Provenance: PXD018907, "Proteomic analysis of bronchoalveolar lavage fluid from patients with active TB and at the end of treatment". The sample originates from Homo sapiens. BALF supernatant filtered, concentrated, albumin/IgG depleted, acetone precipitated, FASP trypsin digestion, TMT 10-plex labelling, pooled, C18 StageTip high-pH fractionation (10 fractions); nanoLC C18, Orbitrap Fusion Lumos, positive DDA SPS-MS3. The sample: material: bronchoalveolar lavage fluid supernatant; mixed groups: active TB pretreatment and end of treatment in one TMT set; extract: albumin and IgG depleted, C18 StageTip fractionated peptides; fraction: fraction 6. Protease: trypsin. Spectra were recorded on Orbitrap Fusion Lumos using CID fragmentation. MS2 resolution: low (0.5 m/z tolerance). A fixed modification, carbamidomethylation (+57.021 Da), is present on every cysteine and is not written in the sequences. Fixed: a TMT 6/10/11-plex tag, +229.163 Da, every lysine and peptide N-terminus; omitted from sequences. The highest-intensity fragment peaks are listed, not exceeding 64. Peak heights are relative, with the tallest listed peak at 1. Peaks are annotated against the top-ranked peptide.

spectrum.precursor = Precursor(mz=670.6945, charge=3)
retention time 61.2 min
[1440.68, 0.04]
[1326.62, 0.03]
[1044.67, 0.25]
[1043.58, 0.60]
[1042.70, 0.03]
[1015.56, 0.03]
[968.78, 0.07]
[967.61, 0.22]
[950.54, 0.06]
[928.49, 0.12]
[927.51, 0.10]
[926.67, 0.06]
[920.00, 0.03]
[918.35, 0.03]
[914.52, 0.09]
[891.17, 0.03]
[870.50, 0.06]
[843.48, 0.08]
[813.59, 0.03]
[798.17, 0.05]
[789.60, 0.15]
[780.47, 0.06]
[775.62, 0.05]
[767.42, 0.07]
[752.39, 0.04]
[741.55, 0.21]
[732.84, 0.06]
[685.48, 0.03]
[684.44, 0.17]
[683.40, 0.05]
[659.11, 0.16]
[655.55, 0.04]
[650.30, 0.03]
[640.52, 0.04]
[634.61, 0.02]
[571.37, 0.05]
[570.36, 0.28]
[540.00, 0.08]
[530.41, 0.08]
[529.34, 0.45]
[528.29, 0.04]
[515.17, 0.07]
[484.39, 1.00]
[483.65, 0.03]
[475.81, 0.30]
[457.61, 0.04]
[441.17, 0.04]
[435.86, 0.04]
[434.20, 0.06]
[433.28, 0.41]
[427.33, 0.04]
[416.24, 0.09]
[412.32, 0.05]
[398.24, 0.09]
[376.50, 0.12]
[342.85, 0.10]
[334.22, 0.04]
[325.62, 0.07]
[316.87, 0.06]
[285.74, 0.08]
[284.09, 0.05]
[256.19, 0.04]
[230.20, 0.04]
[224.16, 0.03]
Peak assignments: y2 +GK = 433.28; y3 +H = 570.36; y3²⁺ = 285.74; y4 +N = 684.44; y4²⁺ = 342.85; y5 +W = 870.50; y5²⁺ = 435.86; y6 +P = 967.61; y6²⁺ = 484.39; y11²⁺ = 741.55; y12²⁺ +L = 798.17; b2 +SV = 416.24; b3 +L = 529.34; b5 +PG = 683.40; b6 +C = 843.48; b7 +A = 914.52; b8 +E = 1043.58; b10 +PW = 1326.62; b11 +N = 1440.68; b12²⁺ +H = 789.60; y6-NH3 = 950.54; y7-H2O²⁺ = 540.00; b2-H2O = 398.24; b12-H2O²⁺ = 780.47; y2 isotope = 434.20; b3 isotope = 530.41; y3 isotope = 571.37; y4 isotope = 685.48; y6 isotope = 968.78; b8 isotope = 1044.67
Sequences that fit:
1. SVLPGCAEPWNHGK | 0.99
PTMs: only the fixed ones
Theoretical neutral mass: 2009.0559 Da
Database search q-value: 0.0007
Protein match: Immunoglobulin heavy constant alpha 1 (IGHA1, P01876)
Residues: 187-200
Taxon: Homo sapiens
Precursor neutral mass: 2009.062 Da
Peptide ends: one end was not made by the enzyme
Order not shown by the fragments: S1-V2, P4-G5, G13-K14